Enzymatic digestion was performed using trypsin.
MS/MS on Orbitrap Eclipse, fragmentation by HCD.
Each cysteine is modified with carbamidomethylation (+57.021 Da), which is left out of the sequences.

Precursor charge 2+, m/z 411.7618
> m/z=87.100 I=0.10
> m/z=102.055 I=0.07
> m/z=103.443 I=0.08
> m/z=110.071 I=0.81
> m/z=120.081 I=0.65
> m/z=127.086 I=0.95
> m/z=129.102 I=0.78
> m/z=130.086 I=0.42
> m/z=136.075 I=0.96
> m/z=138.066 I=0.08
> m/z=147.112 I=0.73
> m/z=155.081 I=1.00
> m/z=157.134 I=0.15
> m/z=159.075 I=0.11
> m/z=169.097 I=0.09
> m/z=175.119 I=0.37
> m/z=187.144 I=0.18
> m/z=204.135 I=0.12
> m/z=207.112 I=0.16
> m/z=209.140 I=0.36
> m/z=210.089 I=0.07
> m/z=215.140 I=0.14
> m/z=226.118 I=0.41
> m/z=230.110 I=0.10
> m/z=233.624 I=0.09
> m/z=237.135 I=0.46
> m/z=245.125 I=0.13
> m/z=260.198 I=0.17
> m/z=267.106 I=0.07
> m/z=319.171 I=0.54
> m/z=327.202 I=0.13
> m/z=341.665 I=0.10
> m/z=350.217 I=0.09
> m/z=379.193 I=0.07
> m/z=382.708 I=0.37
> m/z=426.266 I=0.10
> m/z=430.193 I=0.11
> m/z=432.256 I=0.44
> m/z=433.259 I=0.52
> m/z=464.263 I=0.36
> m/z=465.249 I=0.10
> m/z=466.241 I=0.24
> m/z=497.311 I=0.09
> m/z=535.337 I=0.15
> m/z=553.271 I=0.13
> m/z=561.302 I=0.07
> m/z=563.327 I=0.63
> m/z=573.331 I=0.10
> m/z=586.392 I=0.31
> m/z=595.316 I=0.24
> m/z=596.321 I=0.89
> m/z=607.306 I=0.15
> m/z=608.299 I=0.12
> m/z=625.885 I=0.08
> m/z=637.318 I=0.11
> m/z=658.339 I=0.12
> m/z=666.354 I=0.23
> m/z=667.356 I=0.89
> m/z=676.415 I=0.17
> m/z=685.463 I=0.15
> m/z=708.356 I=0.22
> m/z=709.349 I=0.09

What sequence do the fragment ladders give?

The 2+ precursor at m/z 411.7618 corresponds to a neutral mass of 821.509 Da.

Start at 19.018 (water plus a proton) and follow the y series from the C-terminus:
y1 147.112: +128.094 = K
y2 260.198: +113.086 = L/I
y? 586.392: +326.194 = a stretch of undetermined residues
y? 685.463: +99.071 = V
The whole peptide (MH+) lies 137.05 above the last y ion, matching H

With a proton (1.007) as the starting point, the b ladder from the N-terminus reads:
b2 237.135: +236.128 = possibly H + V (order not shown)
b3 350.217: +113.082 = L/I
b4 464.263: +114.046 = N
b5 563.327: +99.064 = V
b6 676.415: +113.088 = L/I
Delta (MH+ - H2O - last b): 128.09 = K

Peptide matched to the spectrum: HVLNVLK, computed mass 821.512 Da. The masses do not tell L from I, so that choice is not read from the ladders.

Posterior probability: 99%
Marked peaks:
110.071,H immonium
129.102,y1-H2O
130.086,y1-NH3
147.112,y1
209.140,a2
237.135,b2
260.198,y2
327.202,internal VLN
350.217,b3
464.263,b4
535.337,a5
563.327,b5
586.392,y5
676.415,b6
685.463,y6
Probable co-eluting peptide: GPAYGLSR/2 at m/z 410.72, with b2 155.081, y1 175.119, b3 226.118, y4 432.256, y5 595.316, y6 666.354